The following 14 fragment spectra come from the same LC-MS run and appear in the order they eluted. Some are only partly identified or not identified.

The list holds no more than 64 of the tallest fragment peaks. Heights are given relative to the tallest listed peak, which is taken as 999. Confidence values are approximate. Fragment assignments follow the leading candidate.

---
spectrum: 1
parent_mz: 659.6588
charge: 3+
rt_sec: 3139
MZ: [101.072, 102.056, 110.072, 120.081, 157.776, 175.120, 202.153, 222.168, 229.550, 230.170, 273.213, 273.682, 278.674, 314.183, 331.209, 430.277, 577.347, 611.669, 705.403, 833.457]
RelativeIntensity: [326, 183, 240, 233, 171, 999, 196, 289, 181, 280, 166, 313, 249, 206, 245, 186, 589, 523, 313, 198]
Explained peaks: {"y1 +R": 175.120, "y3 +VG": 331.209, "y4 +V": 430.277, "y5 +F": 577.347, "y6 +Q": 705.403, "y7 +Q": 833.457, "y3-17": 314.183, "b3-98(2+)": 278.674, "imm Q": 101.072, "imm F": 120.081, "cleaved tag": 230.170}
Call: [TMT6plex]-RTS[Phospho]M[Oxidation]GGTQQQFVVGR, fair; or [TMT6plex]-RT[Phospho]SM[Oxidation]GGTQQQFVVGR, speculative; or [TMT6plex]-RTSM[Oxidation]GGT[Phospho]QQQFVVGR, speculative

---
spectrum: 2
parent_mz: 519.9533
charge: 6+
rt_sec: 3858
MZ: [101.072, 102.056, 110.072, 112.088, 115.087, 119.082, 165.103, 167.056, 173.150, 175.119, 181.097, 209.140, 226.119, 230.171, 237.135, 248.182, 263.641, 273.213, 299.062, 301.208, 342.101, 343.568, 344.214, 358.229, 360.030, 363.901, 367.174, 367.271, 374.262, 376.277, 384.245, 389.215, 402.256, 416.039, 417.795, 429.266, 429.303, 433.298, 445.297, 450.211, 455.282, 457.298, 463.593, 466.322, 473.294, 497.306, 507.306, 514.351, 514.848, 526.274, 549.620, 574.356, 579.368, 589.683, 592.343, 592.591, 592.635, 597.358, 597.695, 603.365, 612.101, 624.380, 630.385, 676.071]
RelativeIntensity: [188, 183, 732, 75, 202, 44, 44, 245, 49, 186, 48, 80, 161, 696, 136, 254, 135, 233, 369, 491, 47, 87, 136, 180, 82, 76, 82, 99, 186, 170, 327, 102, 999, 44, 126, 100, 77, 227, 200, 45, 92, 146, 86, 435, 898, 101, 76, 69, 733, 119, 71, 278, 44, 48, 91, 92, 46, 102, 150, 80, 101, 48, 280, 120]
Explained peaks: {"y1 +K[TMT6plex]": 376.277, "y2(2+) +K[TMT6plex]": 367.271, "y3(2+) +T": 417.795, "y4(2+) +P": 466.322, "y5(2+) +P": 514.848, "y5(3+)": 343.568, "y6(2+) +E": 579.368, "b1 +[TMT6plex]-A": 301.208, "b2 +T": 402.256, "b3 +A": 473.294, "b2-18": 384.245, "b3-18": 455.282, "a1": 273.213, "a2": 374.262, "a3": 445.297, "internal-HV-28": 209.140, "internal-PQ": 226.119, "internal-HV": 237.135, "internal-TQH": 367.174, "imm Q": 101.072, "imm E": 102.056, "imm H": 110.072, "imm R-17": 112.088, "cleaved tag": 230.171}
Call: [TMT6plex]-ATAPQTQHVS[Phospho]PM[Oxidation]RQVEPPTK[TMT6plex]K[TMT6plex], tentative; or [TMT6plex]-ATAPQT[Phospho]QHVSPM[Oxidation]RQVEPPTK[TMT6plex]K[TMT6plex], speculative

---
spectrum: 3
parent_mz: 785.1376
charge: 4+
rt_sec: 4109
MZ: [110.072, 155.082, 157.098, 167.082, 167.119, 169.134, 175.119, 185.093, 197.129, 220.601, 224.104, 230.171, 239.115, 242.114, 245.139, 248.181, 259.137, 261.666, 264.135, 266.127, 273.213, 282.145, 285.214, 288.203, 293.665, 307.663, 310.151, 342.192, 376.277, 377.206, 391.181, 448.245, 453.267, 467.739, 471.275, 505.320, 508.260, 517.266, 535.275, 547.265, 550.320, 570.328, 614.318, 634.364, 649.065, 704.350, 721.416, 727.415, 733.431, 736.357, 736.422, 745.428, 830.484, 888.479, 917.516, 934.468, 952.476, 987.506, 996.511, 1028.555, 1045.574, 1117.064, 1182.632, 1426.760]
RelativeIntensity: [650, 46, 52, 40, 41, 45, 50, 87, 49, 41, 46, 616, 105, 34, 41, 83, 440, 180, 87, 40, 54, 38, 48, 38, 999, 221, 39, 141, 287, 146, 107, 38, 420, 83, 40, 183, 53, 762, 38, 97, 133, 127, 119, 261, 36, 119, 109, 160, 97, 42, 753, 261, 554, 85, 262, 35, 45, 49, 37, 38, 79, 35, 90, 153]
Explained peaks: {"y1 +K[TMT6plex]": 376.277, "y2 +E": 505.320, "y3 +E": 634.364, "y4 +V": 733.431, "y5 +P": 830.484, "y6 +S": 917.516, "y7 +Q": 1045.574, "y8 +H": 1182.632, "y10 +PF": 1426.760, "b1 +[TMT6plex]-M[Oxidation]": 377.206, "b2 +A": 448.245, "y7-17": 1028.555, "y16-17(2+)": 987.506, "b3-98": 517.266, "b4-98": 614.318, "b8-98": 952.476, "internal-PSG-18": 224.104, "internal-PSG": 242.114, "internal-PPS-18": 264.135, "internal-PPS": 282.145, "internal-AHT": 310.151, "imm H": 110.072, "cleaved tag": 230.171}
Call: [TMT6plex]-M[Oxidation]AS[Phospho]PPPSGPPSAAHTPFHQSPVEEK[TMT6plex], good

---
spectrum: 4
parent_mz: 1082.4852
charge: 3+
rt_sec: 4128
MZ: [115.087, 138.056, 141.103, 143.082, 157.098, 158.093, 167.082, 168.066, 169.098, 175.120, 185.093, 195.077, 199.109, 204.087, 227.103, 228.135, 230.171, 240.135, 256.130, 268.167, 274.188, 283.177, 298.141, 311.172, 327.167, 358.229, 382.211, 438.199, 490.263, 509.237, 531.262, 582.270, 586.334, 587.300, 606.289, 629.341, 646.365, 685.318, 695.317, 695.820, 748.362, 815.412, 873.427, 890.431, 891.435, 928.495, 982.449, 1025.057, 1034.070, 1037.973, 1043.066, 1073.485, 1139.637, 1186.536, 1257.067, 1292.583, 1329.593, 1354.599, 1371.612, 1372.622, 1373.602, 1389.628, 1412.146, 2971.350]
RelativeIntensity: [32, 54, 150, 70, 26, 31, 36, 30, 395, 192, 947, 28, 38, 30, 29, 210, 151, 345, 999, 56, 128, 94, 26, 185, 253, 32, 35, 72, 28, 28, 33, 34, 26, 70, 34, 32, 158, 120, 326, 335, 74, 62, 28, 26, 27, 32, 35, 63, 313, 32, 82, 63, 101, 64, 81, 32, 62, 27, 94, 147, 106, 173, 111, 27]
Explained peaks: {"y1 +R": 175.120, "y2 +V": 274.188, "y5 +SRE": 646.365, "y7 +ED": 890.431, "y10(2+) +TGD": 582.270, "y11 +E": 1292.583, "y12 +P": 1389.628, "y12(2+)": 695.317, "b2 +[Acetyl]-AA": 185.093, "b3 +A": 256.130, "b4 +A": 327.167, "y1-17": 158.093, "y5-17": 629.341, "y12-18": 1371.612, "b2-18": 167.082, "a2": 157.098, "a3": 228.135, "internal-AA-28": 115.087, "internal-AP-28": 141.103, "internal-AA": 143.082, "internal-AP": 169.098, "internal-PE-28": 199.109, "internal-PE": 227.103, "internal-AAP": 240.135, "internal-PAV": 268.167, "internal-PEA": 298.141, "internal-AAAP": 311.172, "internal-PAAAA": 382.211, "y12(2+) M+1": 695.820, "y7 M+1": 891.435, "y12-18 M+1": 1372.622}
Call: [Acetyl]-AAAAPAAAAS[Phospho]PEAPAVSGSADPETGDEDSREVR, speculative; or [Acetyl]-AAAAPAAAASPEAPAVSGS[Phospho]ADPETGDEDSREVR, speculative; or [Acetyl]-AAAAPAAAASPEAPAVS[Phospho]GSADPETGDEDSREVR, speculative

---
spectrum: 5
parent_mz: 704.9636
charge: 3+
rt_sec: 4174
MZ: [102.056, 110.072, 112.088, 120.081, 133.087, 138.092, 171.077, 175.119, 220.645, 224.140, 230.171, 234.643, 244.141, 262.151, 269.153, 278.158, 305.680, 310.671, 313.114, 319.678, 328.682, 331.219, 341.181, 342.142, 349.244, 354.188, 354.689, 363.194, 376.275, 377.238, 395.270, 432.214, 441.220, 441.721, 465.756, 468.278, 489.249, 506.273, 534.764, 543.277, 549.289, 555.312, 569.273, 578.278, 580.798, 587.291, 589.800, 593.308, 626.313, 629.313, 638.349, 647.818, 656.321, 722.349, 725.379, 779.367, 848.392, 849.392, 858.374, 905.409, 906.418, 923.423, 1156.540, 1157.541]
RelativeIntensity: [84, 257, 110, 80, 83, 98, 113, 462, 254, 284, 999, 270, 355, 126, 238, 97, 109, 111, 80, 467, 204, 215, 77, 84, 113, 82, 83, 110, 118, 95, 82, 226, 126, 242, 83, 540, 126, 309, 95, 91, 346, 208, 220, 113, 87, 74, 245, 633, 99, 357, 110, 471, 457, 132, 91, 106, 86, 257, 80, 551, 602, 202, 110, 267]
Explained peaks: {"y1 +R": 175.119, "y2 +S": 262.151, "y4 +PF": 506.273, "y5 +S": 593.308, "y6 +E": 722.349, "y7 +G": 779.367, "b1 +[TMT6plex]-T": 331.219, "b2 +H": 468.278, "b2(2+)": 234.643, "b3 +S": 555.312, "b3(2+)": 278.158, "y2-18": 244.141, "y4-17": 489.249, "y8-98": 848.392, "y9-98": 905.409, "b3-18(2+)": 269.153, "b4-98": 638.349, "b4-98(2+)": 319.678, "b5-98": 725.379, "b5-98(2+)": 363.194, "imm E": 102.056, "imm H": 110.072, "imm R-17": 112.088, "imm F": 120.081, "cleaved tag": 230.171, "y9-98 M+1": 906.418}
Call: [TMT6plex]-THST[Phospho]SSSIGS[Phospho]GESPFSR, speculative; or [TMT6plex]-THSTS[Phospho]SSIGS[Phospho]GESPFSR, speculative; or [TMT6plex]-THST[Phospho]SSS[Phospho]IGSGESPFSR, speculative; or [TMT6plex]-THSTS[Phospho]SS[Phospho]IGSGESPFSR, speculative

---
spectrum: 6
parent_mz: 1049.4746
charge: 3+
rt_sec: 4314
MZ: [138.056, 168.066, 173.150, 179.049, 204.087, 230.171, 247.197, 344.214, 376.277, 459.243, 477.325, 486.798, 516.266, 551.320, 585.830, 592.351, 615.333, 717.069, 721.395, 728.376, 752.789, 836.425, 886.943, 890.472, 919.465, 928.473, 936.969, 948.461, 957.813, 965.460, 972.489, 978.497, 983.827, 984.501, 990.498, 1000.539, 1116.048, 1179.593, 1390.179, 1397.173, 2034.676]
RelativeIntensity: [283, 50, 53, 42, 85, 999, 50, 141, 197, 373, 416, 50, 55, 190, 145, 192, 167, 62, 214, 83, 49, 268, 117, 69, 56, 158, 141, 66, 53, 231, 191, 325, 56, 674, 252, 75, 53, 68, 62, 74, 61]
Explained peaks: {"y1 +K[TMT6plex]": 376.277, "y2 +T": 477.325, "y3 +D": 592.351, "y4 +E": 721.395, "y5 +D": 836.425, "y6 +E": 965.460, "y8 +TI": 1179.593, "b1 +[TMT6plex]-N": 344.214, "b2 +D": 459.243, "b3 +G": 516.266, "b4 +V": 615.333, "b5(2+) +K[TMT6plex]": 486.798, "b6(2+) +E": 551.320, "b7-98(2+)": 585.830, "cleaved tag": 230.171}
Call: [TMT6plex]-NDGVK[TMT6plex]ES[Phospho]SES[Phospho]TNTTIEDEDTK[TMT6plex], speculative; or [TMT6plex]-NDGVK[TMT6plex]ES[Phospho]S[Phospho]ESTNTTIEDEDTK[TMT6plex], speculative; or [TMT6plex]-NDGVK[TMT6plex]ES[Phospho]SEST[Phospho]NTTIEDEDTK[TMT6plex], speculative; or [TMT6plex]-NDGVK[TMT6plex]ES[Phospho]SESTNT[Phospho]TIEDEDTK[TMT6plex], speculative

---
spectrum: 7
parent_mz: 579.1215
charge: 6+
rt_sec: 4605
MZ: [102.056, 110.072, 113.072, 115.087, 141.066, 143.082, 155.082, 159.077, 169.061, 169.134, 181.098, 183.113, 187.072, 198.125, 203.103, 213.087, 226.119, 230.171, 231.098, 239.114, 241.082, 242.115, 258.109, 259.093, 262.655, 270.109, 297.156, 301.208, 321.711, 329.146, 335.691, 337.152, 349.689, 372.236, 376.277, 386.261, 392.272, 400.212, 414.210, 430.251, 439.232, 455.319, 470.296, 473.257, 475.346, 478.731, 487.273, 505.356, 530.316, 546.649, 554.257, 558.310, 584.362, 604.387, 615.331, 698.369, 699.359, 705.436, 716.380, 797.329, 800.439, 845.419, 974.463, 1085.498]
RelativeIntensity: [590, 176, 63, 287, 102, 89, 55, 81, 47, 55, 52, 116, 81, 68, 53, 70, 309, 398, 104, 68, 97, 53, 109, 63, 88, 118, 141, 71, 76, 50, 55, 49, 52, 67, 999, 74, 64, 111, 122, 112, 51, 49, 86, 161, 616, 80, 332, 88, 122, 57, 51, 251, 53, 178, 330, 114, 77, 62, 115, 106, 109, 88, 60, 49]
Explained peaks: {"y1 +K[TMT6plex]": 376.277, "y2 +V": 475.346, "y3 +E": 604.387, "y4 +T": 705.436, "b1 +[TMT6plex]-A": 301.208, "b2 +E": 430.251, "b3 +G": 487.273, "b4 +A": 558.310, "b5 +G": 615.331, "b6 +T": 716.380, "b7 +E": 845.419, "b8 +E": 974.463, "y7-17(2+)": 473.257, "b6-18": 698.369, "b9-18": 1085.498, "a4": 530.316, "internal-AA-28": 115.087, "internal-GT-18": 141.066, "internal-AA": 143.082, "internal-GT": 159.077, "internal-EG-18": 169.061, "internal-EG": 187.072, "internal-PQ-28": 198.125, "internal-TE-28": 203.103, "internal-TE-18": 213.087, "internal-PQ": 226.119, "internal-TE": 231.098, "internal-EE-18": 241.082, "internal-EGA": 258.109, "internal-EE": 259.093, "internal-PQA": 297.156, "internal-AAAD": 329.146, "internal-PQAAA": 439.232, "internal-PK[TMT6plex]": 455.319, "internal-PQAAAD": 554.257, "internal-PK[TMT6plex]E": 584.362, "internal-PK[TMT6plex]ESE": 800.439, "imm E": 102.056, "cleaved tag": 230.171}
Call: [TMT6plex]-AEGAGTEEEGT[Phospho]PK[TMT6plex]ESEPQAAADATEVK[TMT6plex], fair; or [TMT6plex]-AEGAGTEEEGTPK[TMT6plex]ES[Phospho]EPQAAADATEVK[TMT6plex], speculative

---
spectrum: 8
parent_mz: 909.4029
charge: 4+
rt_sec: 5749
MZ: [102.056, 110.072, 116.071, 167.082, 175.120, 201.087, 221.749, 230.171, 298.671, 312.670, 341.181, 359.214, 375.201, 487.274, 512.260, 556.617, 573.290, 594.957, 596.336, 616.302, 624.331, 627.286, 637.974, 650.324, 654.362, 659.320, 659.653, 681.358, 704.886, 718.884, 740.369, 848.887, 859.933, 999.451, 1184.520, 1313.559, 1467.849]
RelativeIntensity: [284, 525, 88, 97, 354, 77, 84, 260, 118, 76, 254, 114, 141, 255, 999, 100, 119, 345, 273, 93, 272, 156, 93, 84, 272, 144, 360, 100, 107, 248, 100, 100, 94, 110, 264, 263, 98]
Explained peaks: {"y1 +R": 175.120, "y3 +AE": 375.201, "y4 +H": 512.260, "y5 +D": 627.286, "y6 +I": 740.369, "y10": 1184.520, "y11 +E": 1313.559, "b1 +[TMT6plex]-E": 359.214, "b3 +AG": 487.274, "b4 +H": 624.331, "b4(2+)": 312.670, "b5 +G": 681.358, "b5(2+)": 341.181, "b9(2+)": 654.362, "b10(2+) +E": 718.884, "a4": 596.336, "internal-AE": 201.087, "imm E": 102.056, "imm H": 110.072, "cleaved tag": 230.171}
Call: [TMT6plex]-EAGHGPGK[TMT6plex]DEM[Oxidation]T[Phospho]DEELAEGEEEIDHAER, good

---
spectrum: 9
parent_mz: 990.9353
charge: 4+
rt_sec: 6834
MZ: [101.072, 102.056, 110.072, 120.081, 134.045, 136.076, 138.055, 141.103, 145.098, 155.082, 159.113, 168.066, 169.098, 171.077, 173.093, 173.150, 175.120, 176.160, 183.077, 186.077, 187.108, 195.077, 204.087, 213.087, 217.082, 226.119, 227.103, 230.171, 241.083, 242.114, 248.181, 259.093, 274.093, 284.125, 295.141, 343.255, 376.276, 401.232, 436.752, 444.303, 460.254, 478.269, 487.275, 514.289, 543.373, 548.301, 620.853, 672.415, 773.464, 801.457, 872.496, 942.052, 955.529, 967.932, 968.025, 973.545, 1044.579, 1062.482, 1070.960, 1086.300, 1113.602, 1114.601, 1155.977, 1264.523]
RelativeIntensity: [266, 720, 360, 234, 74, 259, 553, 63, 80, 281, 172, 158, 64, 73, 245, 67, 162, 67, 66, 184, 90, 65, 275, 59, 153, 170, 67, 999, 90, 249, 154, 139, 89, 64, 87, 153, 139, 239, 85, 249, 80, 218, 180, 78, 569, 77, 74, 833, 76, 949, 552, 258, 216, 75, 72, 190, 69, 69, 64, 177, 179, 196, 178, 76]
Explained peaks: {"y1 +D": 134.045, "b1 +[TMT6plex]-L": 343.255, "b2 +T": 444.303, "b3 +V": 543.373, "b4 +E": 672.415, "b5 +E": 801.457, "b6 +A": 872.496, "b7 +T": 973.545, "b8 +A": 1044.579, "b7-18": 955.529, "b9-98": 1113.602, "a5": 773.464, "imm Q": 101.072, "imm E": 102.056, "cleaved tag": 230.171, "b9-98 M+1": 1114.601}
Call: [TMT6plex]-LTVEEATAS[Phospho]VS[Phospho]EGGGLQGISMK[TMT6plex]DSDEEDEEDD, speculative; or [TMT6plex]-LTVEEATAS[Phospho]VSEGGGLQGIS[Phospho]MK[TMT6plex]DSDEEDEEDD, speculative; or [TMT6plex]-LTVEEATAS[Phospho]VSEGGGLQGISMK[TMT6plex]DS[Phospho]DEEDEEDD, speculative; or [TMT6plex]-LTVEEATASVS[Phospho]EGGGLQGIS[Phospho]MK[TMT6plex]DSDEEDEEDD, speculative

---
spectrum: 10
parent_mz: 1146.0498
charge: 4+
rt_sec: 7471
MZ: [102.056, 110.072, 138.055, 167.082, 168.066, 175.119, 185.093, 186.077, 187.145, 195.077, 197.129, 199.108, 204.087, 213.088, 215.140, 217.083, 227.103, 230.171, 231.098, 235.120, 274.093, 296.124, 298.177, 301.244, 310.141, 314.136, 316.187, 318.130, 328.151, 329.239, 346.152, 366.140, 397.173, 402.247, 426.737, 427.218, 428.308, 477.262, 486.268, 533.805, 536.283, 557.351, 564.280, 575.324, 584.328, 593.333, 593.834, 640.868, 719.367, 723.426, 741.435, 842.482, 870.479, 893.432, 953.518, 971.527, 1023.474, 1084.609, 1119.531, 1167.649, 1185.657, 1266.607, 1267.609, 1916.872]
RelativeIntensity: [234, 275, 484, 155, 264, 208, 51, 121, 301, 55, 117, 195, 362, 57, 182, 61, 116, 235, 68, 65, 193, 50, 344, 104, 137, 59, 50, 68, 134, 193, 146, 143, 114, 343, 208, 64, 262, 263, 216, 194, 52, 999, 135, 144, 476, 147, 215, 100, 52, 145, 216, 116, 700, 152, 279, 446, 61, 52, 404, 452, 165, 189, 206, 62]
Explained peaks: {"y1 +R": 175.119, "y3 +VQ": 402.247, "y6 +TTD": 719.367, "y8 +SS": 893.432, "y10 +PE": 1119.531, "y11 +F": 1266.607, "b1 +[TMT6plex]-V": 329.239, "b2 +V": 428.308, "b3 +E": 557.351, "b5 +PS": 741.435, "b6 +E": 870.479, "b7 +T": 971.527, "b8 +L": 1084.609, "b9 +T": 1185.657, "b5-18": 723.426, "b7-18": 953.518, "b9-18": 1167.649, "a1": 301.244, "a6": 842.482, "internal-PS-18": 167.082, "internal-PS": 185.093, "internal-TL-28": 187.145, "internal-TL-18": 197.129, "internal-TP": 199.108, "internal-ET-18": 213.088, "internal-TL": 215.140, "internal-SE": 217.083, "internal-EP": 227.103, "internal-ET": 231.098, "internal-HP": 235.120, "internal-EPS-18": 296.124, "internal-TLT-18": 298.177, "internal-ETP-18": 310.141, "internal-EPS": 314.136, "internal-TLT": 316.187, "internal-SET": 318.130, "internal-ETP": 328.151, "internal-PTEV": 427.218, "internal-PTEVH": 564.280, "imm E": 102.056, "imm H": 110.072, "cleaved tag": 230.171, "y11 M+1": 1267.609}
Call: [TMT6plex]-VVEPSETLTIVSETPTEVHPEPS[Phospho]PSTM[Oxidation]DFPESSTTDVQR, tentative; or [TMT6plex]-VVEPSETLTIVSET[Phospho]PTEVHPEPSPSTM[Oxidation]DFPESSTTDVQR, speculative; or [TMT6plex]-VVEPSETLTIVSETPTEVHPEPSPS[Phospho]TM[Oxidation]DFPESSTTDVQR, speculative; or [TMT6plex]-VVEPSETLTIVSETPTEVHPEPSPST[Phospho]M[Oxidation]DFPESSTTDVQR, speculative

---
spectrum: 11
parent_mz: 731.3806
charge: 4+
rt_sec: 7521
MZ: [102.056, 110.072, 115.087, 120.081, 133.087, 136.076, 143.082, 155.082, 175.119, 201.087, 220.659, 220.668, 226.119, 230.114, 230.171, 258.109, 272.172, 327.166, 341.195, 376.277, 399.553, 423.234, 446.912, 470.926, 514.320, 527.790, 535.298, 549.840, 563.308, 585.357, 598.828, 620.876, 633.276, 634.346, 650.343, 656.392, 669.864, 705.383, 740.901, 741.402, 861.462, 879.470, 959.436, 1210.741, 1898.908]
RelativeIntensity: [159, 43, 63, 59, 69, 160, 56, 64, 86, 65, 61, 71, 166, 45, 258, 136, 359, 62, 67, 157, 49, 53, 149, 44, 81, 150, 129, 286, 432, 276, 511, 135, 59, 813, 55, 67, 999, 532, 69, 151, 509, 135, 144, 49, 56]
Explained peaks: {"y1 +R": 175.119, "y2 +P": 272.172, "y5 +PPS[Phospho]": 633.276, "y8 +PQT": 959.436, "b6(2+)": 527.790, "b7(2+) +A": 563.308, "b8(2+) +A": 598.828, "b9(2+) +A": 634.346, "b10(2+) +A": 669.864, "b11(2+) +A": 705.383, "b12(2+) +A": 740.901, "y3-98": 341.195, "y5-98": 535.298, "y8-98": 861.462, "b7-98(2+)": 514.320, "b8-98(2+)": 549.840, "b9-98(2+)": 585.357, "b10-98(2+)": 620.876, "b11-98(2+)": 656.392, "internal-AA-28": 115.087, "internal-AA": 143.082, "internal-AE": 201.087, "internal-PQ": 226.119, "internal-QT": 230.114, "internal-AEG": 258.109, "internal-PQT": 327.166, "imm E": 102.056, "cleaved tag": 230.171}
Call: [TMT6plex]-K[TMT6plex]SS[Phospho]AAAAAAAAAEGALLPQTPPS[Phospho]PR, tentative; or [TMT6plex]-K[TMT6plex]S[Phospho]SAAAAAAAAAEGALLPQTPPS[Phospho]PR, tentative

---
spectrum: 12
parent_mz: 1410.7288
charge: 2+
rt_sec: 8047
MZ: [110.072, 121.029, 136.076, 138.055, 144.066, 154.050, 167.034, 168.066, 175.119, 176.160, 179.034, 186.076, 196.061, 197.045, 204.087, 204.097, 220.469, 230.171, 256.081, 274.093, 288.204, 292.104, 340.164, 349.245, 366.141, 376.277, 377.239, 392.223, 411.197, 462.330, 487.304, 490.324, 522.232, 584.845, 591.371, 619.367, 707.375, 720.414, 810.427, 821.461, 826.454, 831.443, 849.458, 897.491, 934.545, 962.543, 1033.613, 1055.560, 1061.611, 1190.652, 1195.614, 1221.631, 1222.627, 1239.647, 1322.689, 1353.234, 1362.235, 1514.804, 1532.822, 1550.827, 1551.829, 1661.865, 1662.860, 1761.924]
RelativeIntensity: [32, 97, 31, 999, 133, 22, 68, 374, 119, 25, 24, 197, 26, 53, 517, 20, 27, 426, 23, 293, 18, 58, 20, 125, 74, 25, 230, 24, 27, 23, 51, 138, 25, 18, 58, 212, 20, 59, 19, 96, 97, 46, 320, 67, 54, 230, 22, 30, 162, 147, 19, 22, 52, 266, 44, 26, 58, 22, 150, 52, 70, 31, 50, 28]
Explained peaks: {"y1 +R": 175.119, "y2 +L": 288.204, "y4 +AQ": 487.304, "y7 +PNQ": 826.454, "y8 +A": 897.491, "y10 +GT": 1055.560, "y12 +PS": 1239.647, "b1 +[TMT6plex]-F": 377.239, "b2 +L": 490.324, "b3 +E": 619.367, "b4 +T": 720.414, "b5 +E": 849.458, "b6 +L": 962.543, "b7 +V": 1061.611, "b8 +E": 1190.652, "y12-18": 1221.631, "y13-98": 1322.689, "y15-98": 1532.822, "y16-98": 1661.865, "b5-18": 831.443, "a1": 349.245, "a2": 462.330, "a3": 591.371, "a5": 821.461, "a6": 934.545, "a7": 1033.613, "internal-PNQ": 340.164, "internal-APNQ": 411.197, "cleaved tag": 230.171, "y16-98 M+1": 1662.860}
Call: [TMT6plex]-FLETELVEPLT[Phospho]PSGTAPNQAQLR, firm

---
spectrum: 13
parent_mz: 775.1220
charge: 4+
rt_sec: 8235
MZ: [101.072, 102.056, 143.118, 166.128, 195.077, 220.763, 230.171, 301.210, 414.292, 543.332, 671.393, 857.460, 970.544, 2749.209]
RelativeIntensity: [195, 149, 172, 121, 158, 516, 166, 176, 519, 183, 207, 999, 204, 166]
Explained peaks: {"b1 +[TMT6plex]-A": 301.210, "b2 +I": 414.292, "b3 +E": 543.332, "b4 +Q": 671.393, "b6 +AD": 857.460, "b7 +L": 970.544, "imm Q": 101.072, "imm E": 102.056, "cleaved tag": 230.171}
Call: [TMT6plex]-AIEQADLLQEEDES[Phospho]PRSVLEEM[Oxidation]GLA, fair; or [TMT6plex]-AIEQADLLQEEDESPRS[Phospho]VLEEM[Oxidation]GLA, speculative

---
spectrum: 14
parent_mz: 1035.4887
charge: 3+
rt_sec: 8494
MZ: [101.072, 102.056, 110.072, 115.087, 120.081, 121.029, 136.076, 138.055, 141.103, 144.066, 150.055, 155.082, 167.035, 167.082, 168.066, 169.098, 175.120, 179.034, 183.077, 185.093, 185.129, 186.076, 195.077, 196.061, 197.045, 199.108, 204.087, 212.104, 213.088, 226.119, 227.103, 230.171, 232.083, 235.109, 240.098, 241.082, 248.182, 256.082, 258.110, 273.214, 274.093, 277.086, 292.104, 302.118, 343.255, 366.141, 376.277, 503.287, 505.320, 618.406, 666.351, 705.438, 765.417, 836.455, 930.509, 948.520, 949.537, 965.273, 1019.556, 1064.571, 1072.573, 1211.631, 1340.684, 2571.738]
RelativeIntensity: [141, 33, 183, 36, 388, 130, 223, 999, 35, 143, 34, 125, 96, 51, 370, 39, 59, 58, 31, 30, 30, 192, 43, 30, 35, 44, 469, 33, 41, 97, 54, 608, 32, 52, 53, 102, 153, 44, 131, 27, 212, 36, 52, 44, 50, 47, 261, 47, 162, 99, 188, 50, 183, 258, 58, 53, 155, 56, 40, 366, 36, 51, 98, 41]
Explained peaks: {"y1 +K[TMT6plex]": 376.277, "y2 +E": 505.320, "y3 +L": 618.406, "y4 +S": 705.438, "b1 +[TMT6plex]-L": 343.255, "b2 +C[Carbamidomethyl]": 503.287, "b3 +Y": 666.351, "b4 +V": 765.417, "b5 +A": 836.455, "b6 +L": 949.537, "b7 +D": 1064.571, "b8 +F": 1211.631, "b9 +E": 1340.684, "y7-98": 948.520, "y8-98": 1019.556, "imm Q": 101.072, "imm E": 102.056, "imm F": 120.081, "imm Y": 136.076, "cleaved tag": 230.171}
Call: [TMT6plex]-LC[Carbamidomethyl]YVALDFEQEM[Oxidation]ATAAS[Phospho]SSSLEK[TMT6plex], speculative; or [TMT6plex]-LC[Carbamidomethyl]YVALDFEQEM[Oxidation]ATAASS[Phospho]SSLEK[TMT6plex], speculative; or [TMT6plex]-LC[Carbamidomethyl]YVALDFEQEM[Oxidation]ATAASSS[Phospho]SLEK[TMT6plex], speculative

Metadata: The sample under study is from Mus musculus. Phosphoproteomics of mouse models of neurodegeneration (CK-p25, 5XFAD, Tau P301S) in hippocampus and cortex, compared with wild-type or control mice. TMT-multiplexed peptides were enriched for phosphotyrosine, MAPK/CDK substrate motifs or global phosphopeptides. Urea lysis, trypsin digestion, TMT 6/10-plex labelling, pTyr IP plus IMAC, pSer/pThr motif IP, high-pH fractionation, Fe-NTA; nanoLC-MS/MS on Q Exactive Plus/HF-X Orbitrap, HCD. Conditions of this sample: method: TMT labelled, phosphopeptide enrichment, LC-MS/MS. Peptides were generated by digestion with trypsin. The fragmentation method was HCD.